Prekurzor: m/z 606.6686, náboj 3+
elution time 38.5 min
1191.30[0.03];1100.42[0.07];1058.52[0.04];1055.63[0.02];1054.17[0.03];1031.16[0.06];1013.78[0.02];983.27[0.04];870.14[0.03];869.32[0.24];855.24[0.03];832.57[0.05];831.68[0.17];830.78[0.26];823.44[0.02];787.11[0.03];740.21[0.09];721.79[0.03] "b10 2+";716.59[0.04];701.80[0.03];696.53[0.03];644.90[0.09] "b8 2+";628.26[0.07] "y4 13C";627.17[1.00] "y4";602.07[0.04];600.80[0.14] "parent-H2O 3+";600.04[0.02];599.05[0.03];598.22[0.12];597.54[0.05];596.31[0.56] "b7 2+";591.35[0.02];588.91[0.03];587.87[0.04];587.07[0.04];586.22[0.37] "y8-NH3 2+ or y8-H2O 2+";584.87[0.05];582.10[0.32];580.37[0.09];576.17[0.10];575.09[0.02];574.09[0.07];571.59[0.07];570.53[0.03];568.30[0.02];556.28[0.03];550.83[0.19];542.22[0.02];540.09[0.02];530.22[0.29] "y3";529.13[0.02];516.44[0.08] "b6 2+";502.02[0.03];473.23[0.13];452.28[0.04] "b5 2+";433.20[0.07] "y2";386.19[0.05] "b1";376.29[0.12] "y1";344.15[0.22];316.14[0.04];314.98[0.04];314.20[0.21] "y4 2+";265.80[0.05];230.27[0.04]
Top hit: [+229.1629]-RPFLC[+57.0215]QC[+57.0215]PPGK[+229.1629]
ID confidence: firm, 99%
Other contenders: none close
Mods: a TMT 6/10/11-plex tag on the N-terminus, carbamidomethylation on C5, carbamidomethylation on C7 and a TMT 6/10/11-plex tag on K11; Chemical formula: C75[13C]8H134N20[15N]2O19S2; Mass error: -0.4 ppm; Share of listed intensity explained: 48%; Bonds covered: 7 of 10; Protein match: Protocadherin Fat 3 (Fat3, Q8BNA6); Protein positions: 3817-3827; Organism: Mus musculus; Residues whose order the peaks leave open: P2-C5

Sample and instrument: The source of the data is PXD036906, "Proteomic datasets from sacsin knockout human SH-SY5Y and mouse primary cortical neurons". Origin (species): Mus musculus. For digestion, trypsin was used. The method of fragmentation was CID. The fragment scans are low resolution (about ±0.5 m/z).